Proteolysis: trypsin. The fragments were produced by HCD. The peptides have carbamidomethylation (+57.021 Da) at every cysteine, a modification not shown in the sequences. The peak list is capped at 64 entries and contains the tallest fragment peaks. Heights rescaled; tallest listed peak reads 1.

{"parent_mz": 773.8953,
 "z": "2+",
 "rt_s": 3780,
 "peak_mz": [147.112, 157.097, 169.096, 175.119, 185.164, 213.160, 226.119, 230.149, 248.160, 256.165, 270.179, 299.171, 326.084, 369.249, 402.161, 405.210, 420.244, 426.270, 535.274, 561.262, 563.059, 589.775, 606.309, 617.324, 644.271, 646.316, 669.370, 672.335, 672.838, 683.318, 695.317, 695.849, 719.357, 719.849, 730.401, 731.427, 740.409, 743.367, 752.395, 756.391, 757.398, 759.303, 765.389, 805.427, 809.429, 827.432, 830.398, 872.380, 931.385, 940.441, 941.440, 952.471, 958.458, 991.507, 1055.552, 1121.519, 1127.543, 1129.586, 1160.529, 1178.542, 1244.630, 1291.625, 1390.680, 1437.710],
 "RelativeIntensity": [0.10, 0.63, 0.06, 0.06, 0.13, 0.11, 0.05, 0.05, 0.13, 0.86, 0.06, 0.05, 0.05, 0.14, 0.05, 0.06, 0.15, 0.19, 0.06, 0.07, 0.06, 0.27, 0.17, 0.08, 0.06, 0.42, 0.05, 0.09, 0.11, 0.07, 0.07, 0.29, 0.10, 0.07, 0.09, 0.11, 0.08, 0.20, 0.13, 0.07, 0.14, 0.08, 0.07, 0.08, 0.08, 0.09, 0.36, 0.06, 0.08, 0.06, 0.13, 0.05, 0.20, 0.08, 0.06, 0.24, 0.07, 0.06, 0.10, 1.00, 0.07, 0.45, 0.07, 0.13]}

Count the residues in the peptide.
It has 14 residues.

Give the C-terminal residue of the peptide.
That is lysine (K).

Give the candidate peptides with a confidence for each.
(carb)-IVIGYQSHADTATK
P(correct): 99%

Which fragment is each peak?
147.112,y(1)
157.097,b(1)
185.164,internal VI-CO
213.160,internal VI
230.149,y(2)-H2O
248.160,y(2)
256.165,b(2)
270.179,internal VIG
369.249,b(3)
420.244,y(4)
426.270,b(4)
535.274,y(5)
561.262,y(10)²⁺
589.775,y(11)²⁺
606.309,y(6)
646.316,y(12)²⁺
695.849,y(13)²⁺
743.367,y(7)
830.398,y(8)
940.441,y(9)-H2O
958.458,y(9)
1121.519,y(10)
1127.543,b(10)
1160.529,y(11)-H2O
1178.542,y(11)
1291.625,y(12)

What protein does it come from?
Eukaryotic translation initiation factor 4E (EIF4E, P06730), residues 193 to 206.

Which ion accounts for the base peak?
That peak, m/z 1178.542, is y(11): the last 11 residues (GYQSHADTATK), charge 1+.

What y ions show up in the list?
y1, y2, y4, y5, y6, y7, y8, y9, y10, y11, y12 and y13.